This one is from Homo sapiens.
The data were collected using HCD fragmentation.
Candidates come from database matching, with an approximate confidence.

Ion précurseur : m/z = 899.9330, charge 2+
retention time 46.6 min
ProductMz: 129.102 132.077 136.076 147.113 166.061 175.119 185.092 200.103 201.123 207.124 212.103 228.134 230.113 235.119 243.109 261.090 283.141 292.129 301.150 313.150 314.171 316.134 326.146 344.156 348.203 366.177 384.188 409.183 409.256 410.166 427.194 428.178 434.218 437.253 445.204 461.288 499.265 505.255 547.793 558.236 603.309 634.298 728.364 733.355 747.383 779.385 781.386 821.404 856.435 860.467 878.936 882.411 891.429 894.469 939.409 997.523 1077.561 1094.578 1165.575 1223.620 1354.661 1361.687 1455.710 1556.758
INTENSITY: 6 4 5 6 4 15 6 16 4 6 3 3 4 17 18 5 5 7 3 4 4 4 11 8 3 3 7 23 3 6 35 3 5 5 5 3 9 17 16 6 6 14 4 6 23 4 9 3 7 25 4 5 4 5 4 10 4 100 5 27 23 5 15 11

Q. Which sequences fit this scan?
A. (carb)-AQTTMEPHLLEAC(cam)VR (confidence 99%)

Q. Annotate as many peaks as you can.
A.
- y1, 175.119
- internal PH-CO, 207.124
- internal QT-H2O, 212.103
- internal QT, 230.113
- internal PH, 235.119
- b2, 243.109
- internal ME, 261.090
- internal LEA, 314.171
- b3-H2O, 326.146
- b3, 344.156
- internal PHL, 348.203
- b4-H2O, 427.194
- b4-NH3, 428.178
- y3, 434.218
- b4, 445.204
- internal PHLL, 461.288
- y8(2+), 499.265
- y4, 505.255
- y9(2+), 547.793
- b5-H2O, 558.236
- y10-H2O(2+), 603.309
- y5, 634.298
- y12(2+), 728.364
- y6, 747.383
- y7, 860.467
- b8, 939.409
- y8, 997.523
- y9-NH3, 1077.561
- y9, 1094.578
- b10, 1165.575
- y10, 1223.620
- y11, 1354.661
- y12, 1455.710
- y13, 1556.758

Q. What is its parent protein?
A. Glutamine--tRNA ligase (QARS1, P47897), residues 544 to 558.

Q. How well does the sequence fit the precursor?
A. The m/z calculates to 899.9324, so the error is +0.7 ppm.

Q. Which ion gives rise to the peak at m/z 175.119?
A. The peak at m/z 175.119 comes from y1, that is, the last residue (R), charge 1+.